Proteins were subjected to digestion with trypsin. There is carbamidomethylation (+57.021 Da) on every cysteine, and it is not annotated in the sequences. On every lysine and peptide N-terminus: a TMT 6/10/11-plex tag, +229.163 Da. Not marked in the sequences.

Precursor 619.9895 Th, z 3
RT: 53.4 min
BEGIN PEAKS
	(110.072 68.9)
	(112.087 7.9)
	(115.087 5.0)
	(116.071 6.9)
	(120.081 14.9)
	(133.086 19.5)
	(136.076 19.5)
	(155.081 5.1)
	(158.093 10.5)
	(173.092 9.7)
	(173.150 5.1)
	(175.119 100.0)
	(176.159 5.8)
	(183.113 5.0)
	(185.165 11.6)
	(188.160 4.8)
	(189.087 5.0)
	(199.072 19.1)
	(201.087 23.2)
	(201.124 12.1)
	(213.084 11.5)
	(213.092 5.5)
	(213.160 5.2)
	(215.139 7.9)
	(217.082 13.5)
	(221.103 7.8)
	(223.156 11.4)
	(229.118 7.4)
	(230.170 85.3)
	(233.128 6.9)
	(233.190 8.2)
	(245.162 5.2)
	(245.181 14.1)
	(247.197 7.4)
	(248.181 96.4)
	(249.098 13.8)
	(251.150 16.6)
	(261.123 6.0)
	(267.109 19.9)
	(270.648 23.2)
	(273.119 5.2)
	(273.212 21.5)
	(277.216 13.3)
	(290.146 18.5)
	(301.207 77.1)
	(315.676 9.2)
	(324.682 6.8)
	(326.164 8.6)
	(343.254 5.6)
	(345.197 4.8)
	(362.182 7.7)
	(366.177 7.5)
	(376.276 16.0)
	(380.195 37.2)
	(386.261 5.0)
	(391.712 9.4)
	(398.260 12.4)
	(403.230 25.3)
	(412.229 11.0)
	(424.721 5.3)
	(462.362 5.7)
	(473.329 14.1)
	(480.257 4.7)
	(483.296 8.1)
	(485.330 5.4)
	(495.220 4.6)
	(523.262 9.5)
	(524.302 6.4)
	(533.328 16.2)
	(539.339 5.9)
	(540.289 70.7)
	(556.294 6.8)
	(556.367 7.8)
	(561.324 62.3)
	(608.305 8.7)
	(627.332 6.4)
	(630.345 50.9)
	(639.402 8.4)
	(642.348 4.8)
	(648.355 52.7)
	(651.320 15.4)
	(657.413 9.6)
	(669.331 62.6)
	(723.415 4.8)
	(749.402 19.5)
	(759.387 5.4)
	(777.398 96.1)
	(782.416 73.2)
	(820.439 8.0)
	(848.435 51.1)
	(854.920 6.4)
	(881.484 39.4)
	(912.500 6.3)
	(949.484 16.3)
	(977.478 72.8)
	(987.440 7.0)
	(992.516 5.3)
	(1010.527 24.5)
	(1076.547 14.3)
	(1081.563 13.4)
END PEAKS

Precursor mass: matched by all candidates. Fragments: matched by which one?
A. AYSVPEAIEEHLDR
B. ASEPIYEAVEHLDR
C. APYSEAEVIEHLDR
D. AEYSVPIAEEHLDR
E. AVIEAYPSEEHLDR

The answer is C, APYSEAEVIEHLDR. Matched b and y ions: 7 for A, 7 for B, 19 for C, 7 for D and 7 for E.

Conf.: secure
Marked peaks:
ion	m/z
y1	175.119
b5	777.398
whole tag	230.170
b1	301.207
y6	782.416
b7	977.478
y4	540.289
immonium H	110.072
y5	669.331
b3	561.324
b4	648.355
b6	848.435
b4-H2O	630.345
y7	881.484
IEH internal	380.195
y3	403.230
y8	1010.527
EA internal	201.087
y4 2+	270.648
a1	273.212
EH internal	267.109
immonium Y	136.076
a5	749.402
SE-H2O internal	199.072
y2	290.146
HL internal	251.150
a7	949.484
a3	533.328
y5-H2O	651.320
b8	1076.547
EH-H2O internal	249.098
SE internal	217.082
y9	1081.563
b2	398.260
EV-CO internal	201.124
VI-CO internal	185.165
HL-CO internal	223.156
y1-NH3	158.093
EA-CO internal	173.092
y4-NH3	523.262
y6 2+	391.712
y5-H2O 2+	326.164
a6	820.439
immonium R-NH3	112.087
IEH-H2O internal	362.182
HLD internal	366.177
EV internal	229.118
PY-CO internal	233.128
PY internal	261.123
b5-H2O	759.387
y8-H2O	992.516
VI internal	213.160
y2-NH3	273.119
SE-CO internal	189.087
EHLD internal	495.220